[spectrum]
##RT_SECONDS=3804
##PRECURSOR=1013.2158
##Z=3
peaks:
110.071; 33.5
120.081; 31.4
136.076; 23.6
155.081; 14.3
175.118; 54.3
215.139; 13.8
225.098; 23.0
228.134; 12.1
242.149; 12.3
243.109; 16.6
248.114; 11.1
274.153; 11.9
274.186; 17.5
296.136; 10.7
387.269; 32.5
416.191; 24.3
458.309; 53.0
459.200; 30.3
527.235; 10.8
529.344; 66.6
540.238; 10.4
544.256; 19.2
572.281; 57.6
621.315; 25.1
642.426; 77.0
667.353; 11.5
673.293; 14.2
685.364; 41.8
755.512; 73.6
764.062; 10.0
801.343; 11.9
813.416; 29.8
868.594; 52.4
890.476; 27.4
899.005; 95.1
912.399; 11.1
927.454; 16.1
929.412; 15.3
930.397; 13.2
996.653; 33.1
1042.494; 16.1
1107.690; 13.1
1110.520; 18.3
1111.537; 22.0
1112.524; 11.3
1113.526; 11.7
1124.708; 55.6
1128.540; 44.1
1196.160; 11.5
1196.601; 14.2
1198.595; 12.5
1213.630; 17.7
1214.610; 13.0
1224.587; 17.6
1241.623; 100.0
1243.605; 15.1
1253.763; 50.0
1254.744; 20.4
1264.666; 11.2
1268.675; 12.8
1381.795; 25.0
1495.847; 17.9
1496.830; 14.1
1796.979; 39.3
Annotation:
175.118	y1
274.186	y2
387.269	y3
458.309	y4
529.344	y5
642.426	y6
755.512	y7
868.594	y8
996.653	y9
1124.708	y10
1253.763	y11
1381.795	y12
1495.847	y13
1796.979	y16
899.005	y16^2
225.098	b2
296.136	b3
459.200	b4
572.281	b5
685.364	b6
813.416	b7
927.454	b8
1128.540	b10
1241.623	b11
621.315	b11^2
1198.595	b21^2
1107.690	y10-NH3
890.476	y16-NH3^2
667.353	b6-H2O
1110.520	b10-H2O
1224.587	b11-NH3
1213.630	a11
155.081	int. PG
228.134	int. NL
242.149	int. LQ
243.109	int. QN
416.191	int. PGFN
673.293	int. PGFNQE
110.071	imm(H)
120.081	imm(F)
136.076	imm(Y)
Rank 1: HSAYILQNSNLPGFNQEQQLLLAALVR [99%]
Theoretical neutral mass: 3036.6145 Da; Precursor mass error: +3.6 ppm; Share of listed intensity explained: 82%; Bond coverage: 22 of 26; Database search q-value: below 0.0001

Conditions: Protease for the digest: trypsin. Instrument: Q Exactive; fragmentation: HCD.